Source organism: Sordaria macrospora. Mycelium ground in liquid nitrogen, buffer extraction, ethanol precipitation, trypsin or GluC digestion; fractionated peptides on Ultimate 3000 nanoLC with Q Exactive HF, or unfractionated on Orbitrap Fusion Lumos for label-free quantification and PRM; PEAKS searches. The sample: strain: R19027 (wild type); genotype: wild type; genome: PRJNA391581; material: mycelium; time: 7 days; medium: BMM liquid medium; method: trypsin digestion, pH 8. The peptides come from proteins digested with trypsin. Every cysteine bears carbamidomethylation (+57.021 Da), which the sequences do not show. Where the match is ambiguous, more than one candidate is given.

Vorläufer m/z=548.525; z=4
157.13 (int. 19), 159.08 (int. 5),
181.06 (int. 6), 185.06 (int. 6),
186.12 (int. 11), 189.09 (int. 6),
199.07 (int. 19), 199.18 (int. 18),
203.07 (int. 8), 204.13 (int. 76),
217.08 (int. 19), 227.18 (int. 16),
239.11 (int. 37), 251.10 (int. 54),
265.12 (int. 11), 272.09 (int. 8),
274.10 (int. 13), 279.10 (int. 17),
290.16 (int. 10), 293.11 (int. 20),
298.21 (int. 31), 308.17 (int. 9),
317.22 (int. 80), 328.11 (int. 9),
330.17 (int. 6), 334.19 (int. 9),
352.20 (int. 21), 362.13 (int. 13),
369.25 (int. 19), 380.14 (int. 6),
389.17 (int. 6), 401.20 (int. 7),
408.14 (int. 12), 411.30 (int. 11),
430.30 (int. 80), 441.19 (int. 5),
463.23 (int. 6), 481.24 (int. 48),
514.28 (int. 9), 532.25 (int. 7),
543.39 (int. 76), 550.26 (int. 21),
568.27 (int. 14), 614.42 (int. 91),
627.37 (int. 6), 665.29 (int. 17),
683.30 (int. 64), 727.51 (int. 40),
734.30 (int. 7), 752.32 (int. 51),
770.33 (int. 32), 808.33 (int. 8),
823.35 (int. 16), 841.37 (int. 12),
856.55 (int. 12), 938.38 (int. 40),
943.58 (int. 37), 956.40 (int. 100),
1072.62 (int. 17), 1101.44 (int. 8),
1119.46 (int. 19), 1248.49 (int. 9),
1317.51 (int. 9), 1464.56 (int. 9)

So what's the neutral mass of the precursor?
2190.071 Da, calculated as (m/z − 1.00728) × 4.

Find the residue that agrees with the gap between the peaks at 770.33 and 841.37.
Between the peaks lies a gap of 71.04, matching alanine (A), for which the residue mass is 71.04.

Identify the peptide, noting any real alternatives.
1. HTIESDSADYESELAIIIGK (high)

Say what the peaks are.
159.08,internal SA
185.06,internal SD-H2O
186.12,y_2-H2O
189.09,internal ES-CO
199.07,internal ES-H2O
199.18,internal II-CO
203.07,internal SD
204.13,y_2
217.08,internal ES
227.18,internal II
239.11,b_2
251.10,internal DY-CO
265.12,internal YE-CO
274.10,internal DSA
279.10,internal DY
293.11,internal YE
298.21,internal LAI
317.22,y_3
330.17,internal IES
334.19,b_3-H2O
352.20,b_3
362.13,internal YES-H2O
380.14,internal YES
401.20,internal SELA
408.14,internal DYE
411.30,internal LAII
430.30,y_4
463.23,b_4-H2O
481.24,b_4
543.39,y_5
550.26,b_5-H2O
568.27,b_5
614.42,y_6
665.29,b_6-H2O
683.30,b_6
727.51,y_7
752.32,b_7-H2O
770.33,b_7
841.37,b_8
856.55,y_8
938.38,b_9-H2O
943.58,y_9
956.40,b_9
1072.62,y_10
1101.44,b_10-H2O
1119.46,b_10
1248.49,b_11
1317.51,b_12-H2O

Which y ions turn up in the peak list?
y2, y3, y4, y5, y6, y7, y8, y9 and y10.